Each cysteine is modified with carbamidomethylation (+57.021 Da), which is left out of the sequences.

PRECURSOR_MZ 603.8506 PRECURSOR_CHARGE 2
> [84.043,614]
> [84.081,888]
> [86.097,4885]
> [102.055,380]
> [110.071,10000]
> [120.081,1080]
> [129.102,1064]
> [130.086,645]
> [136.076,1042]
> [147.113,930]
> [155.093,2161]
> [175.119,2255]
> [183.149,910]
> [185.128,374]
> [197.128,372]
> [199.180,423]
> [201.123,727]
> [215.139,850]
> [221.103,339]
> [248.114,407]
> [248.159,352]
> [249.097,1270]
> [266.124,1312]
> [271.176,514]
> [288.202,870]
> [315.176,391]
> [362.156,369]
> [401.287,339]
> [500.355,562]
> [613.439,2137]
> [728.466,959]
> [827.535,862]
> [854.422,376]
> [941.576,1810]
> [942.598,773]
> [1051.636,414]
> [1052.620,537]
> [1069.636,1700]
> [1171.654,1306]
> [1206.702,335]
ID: HQNVDIVIIR (almost certain)
Modified residues: none; Calculated mass: 1205.6881 Da; Error: -1.2 ppm; Explained intensity: 64%; Source protein: Isocitrate dehydrogenase [NAD] subunit, mitochondrial (G4V5Y0); Residues: 168-177; Protein's organism: Schistosoma mansoni; Measured neutral mass: 1205.687 Da
Assignments:
> [84.043,614] ?
> [84.081,888] ?
> [86.097,4885] Imm-L/I
> [102.055,380] ?
> [110.071,10000] Imm-H
> [120.081,1080] ?
> [129.102,1064] ?
> [130.086,645] ?
> [136.076,1042] ?
> [147.113,930] ?
> [155.093,2161] ?
> [175.119,2255] y1
> [183.149,910] ?
> [185.128,374] ?
> [197.128,372] ?
> [199.180,423] ?
> [201.123,727] ?
> [215.139,850] ?
> [221.103,339] ?
> [248.114,407] b2-H2O
> [248.159,352] ?
> [249.097,1270] b2-NH3
> [266.124,1312] b2
> [271.176,514] y2-NH3
> [288.202,870] y2
> [315.176,391] ?
> [362.156,369] b3-H2O
> [401.287,339] y3
> [500.355,562] y4
> [613.439,2137] y5
> [728.466,959] y6
> [827.535,862] y7
> [854.422,376] ?
> [941.576,1810] y8
> [942.598,773] ?
> [1051.636,414] ?
> [1052.620,537] ?
> [1069.636,1700] y9
> [1171.654,1306] ?
> [1206.702,335] prec

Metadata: The biological source of the sample is Schistosoma mansoni. Conditions of this sample: material: male head; time: adult, 45 days after mouse infection; sex: male. Proteins were proteolysed with trypsin.